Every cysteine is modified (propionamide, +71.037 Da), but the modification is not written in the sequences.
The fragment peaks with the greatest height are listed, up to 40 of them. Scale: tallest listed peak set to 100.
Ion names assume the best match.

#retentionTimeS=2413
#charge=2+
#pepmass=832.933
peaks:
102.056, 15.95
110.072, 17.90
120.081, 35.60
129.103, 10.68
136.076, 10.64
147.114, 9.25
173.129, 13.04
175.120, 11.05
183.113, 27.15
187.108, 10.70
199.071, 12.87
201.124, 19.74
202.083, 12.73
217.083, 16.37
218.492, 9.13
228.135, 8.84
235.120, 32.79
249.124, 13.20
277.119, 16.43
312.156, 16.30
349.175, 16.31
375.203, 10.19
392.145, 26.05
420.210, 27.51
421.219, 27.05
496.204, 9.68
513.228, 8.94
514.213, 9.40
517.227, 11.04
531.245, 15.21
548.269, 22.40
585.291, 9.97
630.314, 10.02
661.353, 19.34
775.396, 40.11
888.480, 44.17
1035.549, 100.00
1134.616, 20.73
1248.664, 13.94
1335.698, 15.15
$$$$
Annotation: 147.114 -> y1; 349.175 -> y3; 420.210 -> y4; 548.269 -> y5; 661.353 -> y6; 775.396 -> y7; 888.480 -> y8; 1035.549 -> y9; 1134.616 -> y10; 1248.664 -> y11; 1335.698 -> y12; 201.124 -> b2; 531.245 -> b5; 630.314 -> b6; 129.103 -> y1-H2O; 183.113 -> b2-H2O; 312.156 -> b3-H2O; 513.228 -> b5-H2O; 514.213 -> b5-NH3; 173.129 -> a2; 199.071 -> SE-H2O internal; 202.083 -> SN internal; 217.083 -> SE internal; 228.135 -> LN internal; 375.203 -> FLN internal; 102.056 -> E immonium; 120.081 -> F immonium
Best candidate: LSESNVFLNLQASDK
Match confidence: 0.99
Modifications: none
Molecular formula: C72H117N19O26
Matched intensity: 74%
Bonds covered: 12 of 14
Neutral mass: 1663.851 Da
Order not shown by the fragments: L1-S2, S13-D14

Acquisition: The digestion used trypsin. The peptides were measured on Q Exactive.